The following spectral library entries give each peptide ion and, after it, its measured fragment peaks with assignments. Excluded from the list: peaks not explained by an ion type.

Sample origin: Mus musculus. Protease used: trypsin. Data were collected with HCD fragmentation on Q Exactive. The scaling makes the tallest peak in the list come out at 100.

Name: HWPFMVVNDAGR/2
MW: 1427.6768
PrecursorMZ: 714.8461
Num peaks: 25
110.071 32 Imm-H
120.081 2 Imm-F
158.092 1 y1-NH3
159.092 17 Imm-W
175.119 5 y1
217.133 2 int. PF-CO
245.128 3 int. PF
296.151 81 a2
303.178 14 y3
306.136 3 b2-H2O
324.146 79 b2
376.169 3 int. PFM
431.207 1 int. WPF
475.236 2 int. PFMV
532.249 2 y5
553.278 2 y10++
631.317 3 y6
637.805 3 y11-NH3++
646.317 3 y11++
730.383 3 y7
861.425 5 y8
1008.492 5 y9
1088.521 3 y10-NH3
1105.546 100 y10
1291.627 4 y11
Probability correct: 99%